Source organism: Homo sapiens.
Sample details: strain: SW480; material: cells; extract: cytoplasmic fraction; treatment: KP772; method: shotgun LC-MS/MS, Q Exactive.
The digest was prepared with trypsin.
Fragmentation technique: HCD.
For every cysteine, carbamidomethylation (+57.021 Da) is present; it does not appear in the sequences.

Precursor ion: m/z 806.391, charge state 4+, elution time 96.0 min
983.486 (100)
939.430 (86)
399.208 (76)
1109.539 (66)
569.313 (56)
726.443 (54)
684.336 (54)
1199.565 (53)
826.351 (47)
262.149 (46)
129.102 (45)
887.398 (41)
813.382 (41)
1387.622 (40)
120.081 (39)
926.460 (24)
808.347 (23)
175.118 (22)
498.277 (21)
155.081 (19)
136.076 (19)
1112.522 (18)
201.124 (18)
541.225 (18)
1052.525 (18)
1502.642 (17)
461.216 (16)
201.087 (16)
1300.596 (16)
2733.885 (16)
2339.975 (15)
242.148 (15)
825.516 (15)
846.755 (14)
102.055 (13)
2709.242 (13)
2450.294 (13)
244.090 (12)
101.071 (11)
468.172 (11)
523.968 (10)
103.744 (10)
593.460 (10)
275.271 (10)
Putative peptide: [Gln->pyro-Glu]-QDAKDPTSLLGVLQAEADSTSEGLEDAVHSR - near certain
Mods: cyclisation to pyroglutamate on the N-terminus; Monoisotopic mass: 3221.5324 Da; Intensity explained: 75%; Backbone bonds with an ion: 20 of 30; Source protein: Inverted formin-2 (INF2, Q27J81); Precursor neutral mass: 3221.535 Da; Residues whose order the peaks leave open: Q1-D5, P6-S8, V12-Q14, A15-A17
Interpreted peaks:
m/z 101.071: immonium Q
m/z 102.055: immonium E
m/z 175.118: y1
m/z 201.087: int. AE
m/z 201.124: int. SL
m/z 242.148: int. LQ
m/z 262.149: y2
m/z 399.208: y3
m/z 461.216: b9-H2O^2
m/z 498.277: y4
m/z 541.225: b5
m/z 569.313: y5
m/z 684.336: y6
m/z 808.347: b8-H2O
m/z 813.382: y7
m/z 826.351: b8
m/z 887.398: y17^2
m/z 926.460: y8
m/z 939.430: b9
m/z 983.486: y9
m/z 1052.525: b10
m/z 1109.539: b11
m/z 1112.522: y10
m/z 1199.565: y11
m/z 1300.596: y12
m/z 1387.622: y13
m/z 1502.642: y14